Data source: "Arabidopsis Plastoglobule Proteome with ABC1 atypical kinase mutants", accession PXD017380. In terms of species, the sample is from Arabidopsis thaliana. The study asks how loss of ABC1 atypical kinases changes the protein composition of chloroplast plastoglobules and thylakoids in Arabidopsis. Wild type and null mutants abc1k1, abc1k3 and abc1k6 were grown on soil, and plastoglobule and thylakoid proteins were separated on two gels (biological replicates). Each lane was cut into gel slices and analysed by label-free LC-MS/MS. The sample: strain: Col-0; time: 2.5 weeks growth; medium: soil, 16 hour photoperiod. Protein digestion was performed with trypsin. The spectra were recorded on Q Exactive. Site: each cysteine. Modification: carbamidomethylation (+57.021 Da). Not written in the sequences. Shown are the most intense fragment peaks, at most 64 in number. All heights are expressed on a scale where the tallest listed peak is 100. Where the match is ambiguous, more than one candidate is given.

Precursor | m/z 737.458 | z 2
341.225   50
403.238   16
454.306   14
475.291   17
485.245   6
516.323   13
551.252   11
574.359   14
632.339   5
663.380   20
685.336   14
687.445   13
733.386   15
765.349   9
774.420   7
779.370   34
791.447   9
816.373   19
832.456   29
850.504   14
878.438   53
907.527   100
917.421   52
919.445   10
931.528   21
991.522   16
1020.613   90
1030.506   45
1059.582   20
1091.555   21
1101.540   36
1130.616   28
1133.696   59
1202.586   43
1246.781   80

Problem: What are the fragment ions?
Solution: 475.291 is y4, 574.359 is y5, 687.445 is y6, 850.504 is y7, 907.527 is y8, 1020.613 is y9, 1133.696 is y10, 1246.781 is y11, 454.306 is b4

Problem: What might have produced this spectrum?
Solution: VQLLLGYLVQSIK
Estimated probability: 0.99
Likely also present: LGEHNIDVLEGNEQFINAAK [z=3] - 779.370 is b7, 791.447 is y7, 878.438 is b8, 991.522 is b9, 1091.555 is y10